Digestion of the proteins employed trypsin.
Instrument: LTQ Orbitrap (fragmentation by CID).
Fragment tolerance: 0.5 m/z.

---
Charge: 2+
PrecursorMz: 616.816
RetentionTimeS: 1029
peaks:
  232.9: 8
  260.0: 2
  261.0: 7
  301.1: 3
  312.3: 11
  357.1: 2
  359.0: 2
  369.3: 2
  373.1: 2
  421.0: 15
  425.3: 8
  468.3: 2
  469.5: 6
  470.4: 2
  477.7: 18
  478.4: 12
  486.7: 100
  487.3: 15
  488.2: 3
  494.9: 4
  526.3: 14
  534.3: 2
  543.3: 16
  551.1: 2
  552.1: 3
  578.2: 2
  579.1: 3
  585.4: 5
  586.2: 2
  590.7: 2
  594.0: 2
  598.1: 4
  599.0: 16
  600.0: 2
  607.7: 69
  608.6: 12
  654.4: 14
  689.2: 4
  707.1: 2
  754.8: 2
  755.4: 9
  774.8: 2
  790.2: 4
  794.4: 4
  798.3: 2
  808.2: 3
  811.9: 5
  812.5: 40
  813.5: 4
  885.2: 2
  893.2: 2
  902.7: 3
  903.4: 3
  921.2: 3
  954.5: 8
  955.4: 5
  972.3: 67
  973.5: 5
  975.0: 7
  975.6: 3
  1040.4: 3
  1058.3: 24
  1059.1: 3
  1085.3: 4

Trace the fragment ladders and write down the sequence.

A precursor at m/z 616.816 with charge 2+ means a neutral mass of 1231.617 Da.

In the y series, reading runs from the C-terminus and begins at water plus a proton (19.018):
y2 312.3: +293.3 = a gap that fits H + R (order open)
y3 425.3: +113.0 = L/I
y4 526.3: +101.0 = T
y5 654.4: +128.1 = K/Q
y6 755.4: +101.0 = T
y7 812.5: +57.1 = G
y8 972.3: +159.8 = C(+57.02)
The whole peptide (MH+) lies 260.3 above the last y ion, matching a gap that fits E + M, or F + L/I, or L/I + M(+15.99), or P + Y (order open)

b-ion ladder, read starting at the N-terminus, from a single proton (1.007):
b2 261.0: +260.0 = a gap that fits E + M, or F + L/I, or L/I + M(+15.99), or P + Y (order open)
b3 421.0: +160.0 = C(+57.02)
b5 579.1: +158.1 = a gap that fits A + S, or G + T (order open)
b(n) 1058.3: +479.2 = a stretch that the mass alone does not identify
The whole peptide (MH+ - H2O) lies 156.3 above the last b ion, matching R

Given the precursor mass, the b ion at 1058.3 and the y ion at 312.3 break bonds that are 137.0 apart: H

That gives <gap 260.0>C(+57.02)GT(K/Q)TLHR; these steps do not settle the rest. I and L are not distinguished.

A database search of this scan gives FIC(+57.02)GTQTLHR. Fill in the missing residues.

FI weighs 260.152, for the gap of 260.0.
Calculated mass 1231.613 Da; observed 1231.617 Da.

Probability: 99%
Labelled peaks:
261.0	b2
312.3	y2
421.0	b3
425.3	y3
477.7	y8-18^2+
486.7	y8^2+
526.3	y4
543.3	y9^2+
579.1	b5
607.7	precursor-18^2+
654.4	y5
689.2	b6-18
755.4	y6
790.2	b7-18
794.4	y7-18
812.5	y7
813.5	y7 isotope
903.4	b8-18
954.5	y8-18
972.3	y8
973.5	y8 isotope
1040.4	b9-18
1058.3	b9
1059.1	b9 isotope